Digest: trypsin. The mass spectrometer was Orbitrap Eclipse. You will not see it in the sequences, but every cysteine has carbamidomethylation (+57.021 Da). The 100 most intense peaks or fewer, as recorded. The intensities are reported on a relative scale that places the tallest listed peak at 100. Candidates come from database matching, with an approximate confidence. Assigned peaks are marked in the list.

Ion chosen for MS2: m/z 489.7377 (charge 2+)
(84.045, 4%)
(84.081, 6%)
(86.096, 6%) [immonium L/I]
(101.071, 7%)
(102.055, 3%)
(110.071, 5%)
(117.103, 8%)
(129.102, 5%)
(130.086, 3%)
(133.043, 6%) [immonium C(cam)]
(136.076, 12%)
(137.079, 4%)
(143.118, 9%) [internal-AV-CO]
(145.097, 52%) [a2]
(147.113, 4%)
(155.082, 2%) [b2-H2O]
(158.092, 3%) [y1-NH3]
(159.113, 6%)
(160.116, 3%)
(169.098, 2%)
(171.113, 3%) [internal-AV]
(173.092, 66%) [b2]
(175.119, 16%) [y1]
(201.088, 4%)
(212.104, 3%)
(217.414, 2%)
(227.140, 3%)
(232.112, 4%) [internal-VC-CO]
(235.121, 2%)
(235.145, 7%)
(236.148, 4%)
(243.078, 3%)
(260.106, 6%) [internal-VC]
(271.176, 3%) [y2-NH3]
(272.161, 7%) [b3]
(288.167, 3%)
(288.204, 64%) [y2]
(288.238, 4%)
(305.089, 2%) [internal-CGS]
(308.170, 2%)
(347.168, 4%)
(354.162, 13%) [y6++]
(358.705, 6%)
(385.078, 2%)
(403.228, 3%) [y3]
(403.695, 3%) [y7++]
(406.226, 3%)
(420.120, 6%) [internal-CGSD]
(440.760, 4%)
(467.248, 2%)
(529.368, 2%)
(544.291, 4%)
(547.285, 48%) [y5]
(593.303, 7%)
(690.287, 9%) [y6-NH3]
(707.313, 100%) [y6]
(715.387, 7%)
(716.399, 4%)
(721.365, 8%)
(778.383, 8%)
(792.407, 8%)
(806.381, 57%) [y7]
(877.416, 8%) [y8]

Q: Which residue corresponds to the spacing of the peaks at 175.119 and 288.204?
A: The gap equals 113.085 and corresponds to leucine or isoleucine (L/I), which has a residue mass of 113.084.

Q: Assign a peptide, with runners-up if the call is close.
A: TAVCGSDLR, probability 0.99

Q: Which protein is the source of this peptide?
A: Uncharacterized protein (TGME49_250820, A0A125YIE5), residues 615 to 623.

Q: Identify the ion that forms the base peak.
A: The peak at m/z 707.313 is the ion y6, which here means the last 6 residues (CGSDLR), charge 1+.

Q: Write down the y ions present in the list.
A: y1, y2, y3, y5, y6, y7 and y8.